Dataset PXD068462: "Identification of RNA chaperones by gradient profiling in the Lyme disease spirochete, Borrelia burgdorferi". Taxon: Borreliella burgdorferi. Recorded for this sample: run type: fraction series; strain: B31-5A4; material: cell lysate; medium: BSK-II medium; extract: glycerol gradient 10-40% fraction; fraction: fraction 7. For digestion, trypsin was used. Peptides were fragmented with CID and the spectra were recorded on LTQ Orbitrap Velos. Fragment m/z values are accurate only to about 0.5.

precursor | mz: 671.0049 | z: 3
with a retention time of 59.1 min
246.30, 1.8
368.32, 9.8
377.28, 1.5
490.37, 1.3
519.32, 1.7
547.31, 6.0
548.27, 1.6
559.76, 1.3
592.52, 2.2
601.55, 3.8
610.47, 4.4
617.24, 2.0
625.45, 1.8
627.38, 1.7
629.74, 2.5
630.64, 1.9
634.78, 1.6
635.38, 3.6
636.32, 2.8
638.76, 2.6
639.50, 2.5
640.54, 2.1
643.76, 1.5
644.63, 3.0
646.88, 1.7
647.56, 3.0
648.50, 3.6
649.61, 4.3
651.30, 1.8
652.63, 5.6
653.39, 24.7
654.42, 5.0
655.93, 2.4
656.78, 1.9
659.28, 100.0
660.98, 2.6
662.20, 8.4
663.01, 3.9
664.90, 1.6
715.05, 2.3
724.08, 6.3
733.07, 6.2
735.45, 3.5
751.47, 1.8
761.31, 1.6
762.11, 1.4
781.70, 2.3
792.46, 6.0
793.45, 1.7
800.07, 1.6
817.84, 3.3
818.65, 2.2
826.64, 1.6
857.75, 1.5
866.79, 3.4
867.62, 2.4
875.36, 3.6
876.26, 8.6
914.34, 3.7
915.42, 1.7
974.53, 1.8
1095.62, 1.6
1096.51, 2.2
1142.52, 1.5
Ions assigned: 368.32 = y7 2+ | 547.31 = y5 | 548.27 = y5 M+1 | 610.47 = b11 2+ | 648.50 = y6 | 733.07 = b14 2+ | 735.45 = y7 | 792.46 = y8 | 793.45 = y8 M+1 | 876.26 = y17 2+
Suggested sequence: FLVDKEEIGSTGSTGLDSR
Confidence: 0.99
Elemental formula: C85H139N23O33 | Monoisotopic mass: 2009.9906 Da | Mass error: +1.1 ppm | Share of listed intensity explained: 17% | Bonds covered: 5 of 18 | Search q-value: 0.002 | Protein match: Probable M18 family aminopeptidase 1 (apeA, P0C925) | Position in protein: 281-299 | Specificity: one end was not made by the enzyme